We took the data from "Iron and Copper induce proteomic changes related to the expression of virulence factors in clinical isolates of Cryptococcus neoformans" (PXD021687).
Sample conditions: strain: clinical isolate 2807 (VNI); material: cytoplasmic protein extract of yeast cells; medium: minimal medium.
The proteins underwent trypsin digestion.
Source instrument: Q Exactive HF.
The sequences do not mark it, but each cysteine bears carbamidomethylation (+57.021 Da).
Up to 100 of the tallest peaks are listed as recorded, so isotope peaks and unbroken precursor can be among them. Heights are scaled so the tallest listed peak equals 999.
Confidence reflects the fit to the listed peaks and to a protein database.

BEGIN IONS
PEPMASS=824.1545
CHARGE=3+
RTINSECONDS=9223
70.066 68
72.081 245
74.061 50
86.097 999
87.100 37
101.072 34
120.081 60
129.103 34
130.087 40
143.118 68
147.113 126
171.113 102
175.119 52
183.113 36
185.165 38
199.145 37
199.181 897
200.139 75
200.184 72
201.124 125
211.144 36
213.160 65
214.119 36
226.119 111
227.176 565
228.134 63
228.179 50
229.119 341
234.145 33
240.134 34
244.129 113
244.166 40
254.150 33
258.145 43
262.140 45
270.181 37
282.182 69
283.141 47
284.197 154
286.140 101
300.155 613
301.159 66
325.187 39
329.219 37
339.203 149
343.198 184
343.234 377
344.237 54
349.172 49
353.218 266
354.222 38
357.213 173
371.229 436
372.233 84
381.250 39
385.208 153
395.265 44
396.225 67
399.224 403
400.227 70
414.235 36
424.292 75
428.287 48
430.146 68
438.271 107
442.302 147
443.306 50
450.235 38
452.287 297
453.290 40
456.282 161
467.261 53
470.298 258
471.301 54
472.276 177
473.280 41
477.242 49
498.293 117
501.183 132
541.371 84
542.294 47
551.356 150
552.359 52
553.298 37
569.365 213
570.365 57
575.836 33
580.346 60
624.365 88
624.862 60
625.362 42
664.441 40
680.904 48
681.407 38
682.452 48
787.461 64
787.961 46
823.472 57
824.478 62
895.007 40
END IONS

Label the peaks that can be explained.
y1 (147.11); y1^2 (74.06); y3 (343.23); y10^2 (575.84); y11^2 (624.37); y12^2 (680.90); y15^2 (787.46); y17^2 (895.01); b2 (227.18); b3 (284.20); b4 (371.23); b5 (470.30); b6 (569.37); b7 (682.45); y1-H2O (129.10); y1-NH3 (130.09); b4-H2O (353.22); b5-H2O (452.29); b6-H2O (551.36); b7-H2O (664.44); a2 (199.18); a5 (442.30); a6 (541.37); int LG-CO (143.12); int LG (171.11); int IS-H2O (183.11); int VI-CO (185.17); int VV (199.15); int IS (201.12); int LP (211.14); int VI (213.16); int GGV (214.12); int GSV-H2O (226.12); int LGS-H2O (240.13); int GSV (244.13); int LGS (258.15); int GVL (270.18); int GSVV (343.20); int LGSV (357.21); immonium P (70.07); immonium V (72.08); immonium L/I (86.10); immonium Q (101.07); immonium L/I 13C (87.10); a2 13C (200.18); b2 13C (228.18); y3 13C (344.24); b4-H2O 13C (354.22); b4 13C (372.23); a5 13C (443.31); b5-H2O 13C (453.29); b5 13C (471.30); b6-H2O 13C (552.36); b6 13C (570.37); y11^2 13C (624.86); y11^2 13C2 (625.36); y12^2 13C (681.41); y15^2 13C (787.96)

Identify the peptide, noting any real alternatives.
1. LLGSVVISQGGVLPHIMAELLPVK (confidence 99%)
Probably co-isolated: LDAVVTAAGIVENFVAHEYPIDK/3 at m/z 824.43, with b2 (229.12); y2 (262.14); b3 (300.16); b4 (399.22); y4 (472.28); b5 (498.29)